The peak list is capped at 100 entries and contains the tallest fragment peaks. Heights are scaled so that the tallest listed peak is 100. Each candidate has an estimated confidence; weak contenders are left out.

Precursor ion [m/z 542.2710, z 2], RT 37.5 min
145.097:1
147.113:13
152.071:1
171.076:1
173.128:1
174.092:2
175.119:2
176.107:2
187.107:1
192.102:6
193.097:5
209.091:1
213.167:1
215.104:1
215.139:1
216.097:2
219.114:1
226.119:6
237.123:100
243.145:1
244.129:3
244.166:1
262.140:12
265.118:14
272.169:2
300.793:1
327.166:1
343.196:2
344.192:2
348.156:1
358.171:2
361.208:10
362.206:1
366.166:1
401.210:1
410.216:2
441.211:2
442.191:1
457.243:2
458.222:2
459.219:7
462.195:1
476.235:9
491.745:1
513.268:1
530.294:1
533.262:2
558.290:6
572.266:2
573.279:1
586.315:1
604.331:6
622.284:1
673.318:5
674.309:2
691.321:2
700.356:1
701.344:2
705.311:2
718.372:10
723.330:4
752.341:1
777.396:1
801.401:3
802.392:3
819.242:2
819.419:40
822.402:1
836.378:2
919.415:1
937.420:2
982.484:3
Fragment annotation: 147.11 [y1], 262.14 [y2], 361.21 [y3], 476.24 [y4], 604.33 [y5], 718.37 [y6], 819.42 [y7], 410.22 [y7^2+], 982.48 [y8], 491.75 [y8^2+], 265.12 [b2], 366.17 [b3], 723.33 [b6], 822.40 [b7], 937.42 [b8], 244.13 [y2-18], 343.20 [y3-18], 458.22 [y4-18], 586.32 [y5-18], 700.36 [y6-18], 701.34 [y6-17], 802.39 [y7-17], 401.21 [y7-18^2+], 348.16 [b3-18], 462.20 [b4-18], 919.42 [b8-18], 237.12 [a2], 533.26 [p-18^2+], 187.11 [int(DV-28)], 215.10 [int(DV)], 216.10 [int(TN)], 243.15 [int(NK)], 344.19 [int(TNK)], 358.17 [int(NKD)], 457.24 [int(NKDV)], 459.22 [int(TNKD)]
Peptide: TYTNKDVDK (0.99)
Monoisotopic mass: 1082.5244 Da
Mass error: +2.8 ppm
Intensity explained: 78%
Bond coverage: 8 of 8
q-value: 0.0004
Species: Rattus norvegicus
Order taken from the database: none

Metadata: The sample comes from Rattus norvegicus. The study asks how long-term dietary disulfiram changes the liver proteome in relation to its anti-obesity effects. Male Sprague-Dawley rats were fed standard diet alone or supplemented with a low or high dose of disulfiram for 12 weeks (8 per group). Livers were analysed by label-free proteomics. Experimental condition: strain: Sprague-Dawley; material: liver; treatment: none (standard diet alone); dose: 0 mg/kg body weight; medium: standard diet; time: 12 weeks. Digest: trypsin. Precursors were fragmented using HCD; instrument: Q Exactive.